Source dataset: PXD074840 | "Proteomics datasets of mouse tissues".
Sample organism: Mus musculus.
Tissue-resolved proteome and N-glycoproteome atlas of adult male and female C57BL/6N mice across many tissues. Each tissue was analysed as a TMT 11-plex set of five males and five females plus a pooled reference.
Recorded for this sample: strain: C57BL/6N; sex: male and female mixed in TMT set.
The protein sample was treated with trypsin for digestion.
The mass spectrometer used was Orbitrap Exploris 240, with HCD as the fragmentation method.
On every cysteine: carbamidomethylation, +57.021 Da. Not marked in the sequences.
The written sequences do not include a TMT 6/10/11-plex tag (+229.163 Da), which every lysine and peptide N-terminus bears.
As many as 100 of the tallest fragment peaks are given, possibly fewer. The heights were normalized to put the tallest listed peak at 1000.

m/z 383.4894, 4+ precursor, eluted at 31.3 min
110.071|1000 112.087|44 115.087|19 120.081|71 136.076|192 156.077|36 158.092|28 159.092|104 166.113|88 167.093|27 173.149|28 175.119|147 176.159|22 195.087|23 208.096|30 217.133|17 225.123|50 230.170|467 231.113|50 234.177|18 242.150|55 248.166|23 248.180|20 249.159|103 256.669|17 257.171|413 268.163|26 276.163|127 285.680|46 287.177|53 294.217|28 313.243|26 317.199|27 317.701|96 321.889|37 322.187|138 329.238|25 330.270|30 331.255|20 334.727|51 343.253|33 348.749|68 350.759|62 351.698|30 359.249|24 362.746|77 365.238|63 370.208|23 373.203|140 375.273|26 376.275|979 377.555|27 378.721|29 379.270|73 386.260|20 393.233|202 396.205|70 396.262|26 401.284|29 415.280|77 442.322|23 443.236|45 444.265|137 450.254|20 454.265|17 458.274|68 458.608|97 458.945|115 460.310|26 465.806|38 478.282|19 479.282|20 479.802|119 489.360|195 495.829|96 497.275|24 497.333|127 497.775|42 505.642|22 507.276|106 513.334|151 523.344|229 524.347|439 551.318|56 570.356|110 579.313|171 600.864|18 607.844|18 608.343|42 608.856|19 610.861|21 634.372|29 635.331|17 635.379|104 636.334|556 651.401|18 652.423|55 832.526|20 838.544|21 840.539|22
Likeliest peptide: LKEEIERR
ID confidence: 0.90
Also possible: none in contention
Modified residues: only the fixed ones; Elemental formula: C61[13C]8H121N17[15N]2O19; Calculated mass: 1529.9295 Da; Precursor mass error: -0.7 ppm; Matched intensity: 13%; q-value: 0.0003; Source protein: Caldesmon 1 (Cald1, E9QA15); Observed mass: 1529.928 Da; Residues whose order the peaks leave open: I5-E6
Fragment matches: 175.119 -> y1, 166.113 -> y2++, 287.177 -> y4++, 351.698 -> y5++, 343.253 -> b1, 350.759 -> b2++, 415.280 -> b3++, 479.802 -> b4++, 600.864 -> b6++, 158.092 -> y1-NH3, 443.236 -> y3-NH3, 112.087 -> R-NH3 immonium, 230.170 -> cleaved tag